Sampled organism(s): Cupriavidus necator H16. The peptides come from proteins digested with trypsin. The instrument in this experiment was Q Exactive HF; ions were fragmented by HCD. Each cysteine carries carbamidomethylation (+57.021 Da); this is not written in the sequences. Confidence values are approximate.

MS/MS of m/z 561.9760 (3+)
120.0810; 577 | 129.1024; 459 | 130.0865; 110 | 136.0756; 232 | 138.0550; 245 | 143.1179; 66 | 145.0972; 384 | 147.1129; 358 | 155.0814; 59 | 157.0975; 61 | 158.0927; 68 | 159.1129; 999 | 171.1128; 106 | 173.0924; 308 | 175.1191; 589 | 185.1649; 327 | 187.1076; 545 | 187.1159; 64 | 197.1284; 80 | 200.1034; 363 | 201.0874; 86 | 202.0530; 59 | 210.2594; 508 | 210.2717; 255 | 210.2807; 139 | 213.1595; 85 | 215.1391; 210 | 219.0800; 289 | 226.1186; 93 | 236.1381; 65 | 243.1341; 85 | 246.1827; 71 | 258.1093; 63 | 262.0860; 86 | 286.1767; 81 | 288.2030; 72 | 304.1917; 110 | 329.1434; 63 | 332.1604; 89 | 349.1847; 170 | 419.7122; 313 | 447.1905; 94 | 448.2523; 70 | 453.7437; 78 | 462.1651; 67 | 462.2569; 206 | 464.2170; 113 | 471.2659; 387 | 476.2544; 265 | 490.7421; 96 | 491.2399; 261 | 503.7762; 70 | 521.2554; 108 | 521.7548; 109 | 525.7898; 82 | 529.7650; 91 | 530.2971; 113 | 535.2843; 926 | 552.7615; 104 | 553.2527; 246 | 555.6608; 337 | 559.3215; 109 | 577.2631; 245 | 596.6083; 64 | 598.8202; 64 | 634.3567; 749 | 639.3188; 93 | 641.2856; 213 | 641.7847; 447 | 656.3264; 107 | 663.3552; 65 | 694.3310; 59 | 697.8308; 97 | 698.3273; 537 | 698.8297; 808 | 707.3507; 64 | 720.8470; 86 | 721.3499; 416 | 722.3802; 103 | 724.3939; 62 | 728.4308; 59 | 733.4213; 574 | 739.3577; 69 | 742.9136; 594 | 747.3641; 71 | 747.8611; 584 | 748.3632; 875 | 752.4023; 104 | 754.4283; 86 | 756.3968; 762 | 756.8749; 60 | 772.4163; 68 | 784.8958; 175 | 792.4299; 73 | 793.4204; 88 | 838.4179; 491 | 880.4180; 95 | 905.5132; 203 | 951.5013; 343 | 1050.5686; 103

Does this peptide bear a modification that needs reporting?
None.

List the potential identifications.
AQQRPQEIVVSVSSR (confidence 99%)

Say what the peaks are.
158.0927 y1-NH3; 175.1191 y1; 200.1034 b2; 286.1767 int. VVS; 332.1604 y3-NH3; 349.1847 y3; 419.7122 b7++; 448.2523 y4; 476.2544 b8++; 525.7898 b9++; 535.2843 y5; 634.3567 y6; 733.4213 y7; 742.9136 y13++; 838.4179 b7; 951.5013 b8; 1050.5686 b9